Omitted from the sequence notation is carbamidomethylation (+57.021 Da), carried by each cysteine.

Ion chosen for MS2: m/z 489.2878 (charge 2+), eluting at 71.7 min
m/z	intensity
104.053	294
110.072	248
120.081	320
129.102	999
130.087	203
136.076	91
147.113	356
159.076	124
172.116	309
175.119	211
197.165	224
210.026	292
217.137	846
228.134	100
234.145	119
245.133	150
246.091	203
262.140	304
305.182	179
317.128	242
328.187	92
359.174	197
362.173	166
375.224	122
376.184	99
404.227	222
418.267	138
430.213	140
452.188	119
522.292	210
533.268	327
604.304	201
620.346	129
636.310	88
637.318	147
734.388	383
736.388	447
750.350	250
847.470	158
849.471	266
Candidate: KIVDFLDK
How sure: almost certain
Modifications: none
Theoretical neutral mass: 976.5593 Da
Intensity explained: 38%
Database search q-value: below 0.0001
Observed mass: 976.561 Da
Order not shown by the fragments: none
Marked peaks: y1-H2O = 129.102, y6 = 736.388, y1 = 147.113, imm. F = 120.081, y2 = 262.140, y7 = 849.471, y4 = 522.292, y1-NH3 = 130.087, internal-VDF = 362.173, y5 = 637.318, y3 = 375.224, internal-DFL = 376.184, internal-IVD = 328.187

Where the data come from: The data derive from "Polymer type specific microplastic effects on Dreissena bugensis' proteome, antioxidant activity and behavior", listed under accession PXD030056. Species: Dreissena rostriformis bugensis. Sample details: material: digestive gland. Cleavage enzyme: trypsin. Instrument of acquisition: Q Exactive HF-X.